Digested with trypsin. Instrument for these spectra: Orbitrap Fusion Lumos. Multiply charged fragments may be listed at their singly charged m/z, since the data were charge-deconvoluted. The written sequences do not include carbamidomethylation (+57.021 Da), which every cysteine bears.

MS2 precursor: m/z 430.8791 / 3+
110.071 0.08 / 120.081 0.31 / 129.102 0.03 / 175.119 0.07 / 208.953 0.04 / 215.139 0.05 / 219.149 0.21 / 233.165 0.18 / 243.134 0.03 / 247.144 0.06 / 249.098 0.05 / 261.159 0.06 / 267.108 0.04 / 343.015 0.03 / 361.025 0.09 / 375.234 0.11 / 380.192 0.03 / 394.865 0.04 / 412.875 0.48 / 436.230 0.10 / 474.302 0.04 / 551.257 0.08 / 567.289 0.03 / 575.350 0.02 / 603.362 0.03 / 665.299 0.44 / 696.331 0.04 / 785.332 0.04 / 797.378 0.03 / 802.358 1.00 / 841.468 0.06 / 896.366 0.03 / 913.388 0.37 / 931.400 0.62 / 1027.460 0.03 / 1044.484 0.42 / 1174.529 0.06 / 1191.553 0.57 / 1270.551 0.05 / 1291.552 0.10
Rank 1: VFIEHNDNFR
Confidence: firm
Modified residues: none | Precursor mass error: +0.1 ppm | Backbone bonds with an ion: 8 of 9 | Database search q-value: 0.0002 | Residues the ladder does not order: N8-F9
Fragment annotation:
110.071 → immonium H
120.081 → immonium F
175.119 → y1
215.139 → internal IE-CO
219.149 → a2
233.165 → internal FI-CO
243.134 → internal IE
247.144 → b2
249.098 → internal EH-H2O
261.159 → internal FI
267.108 → internal EH
380.192 → internal IEH
436.230 → y3
551.257 → y4
665.299 → y5
785.332 → y6-NH3
802.358 → y6
913.388 → y7-H2O
931.400 → y7
1027.460 → y8-NH3
1044.484 → y8
1174.529 → y9-NH3
1191.553 → y9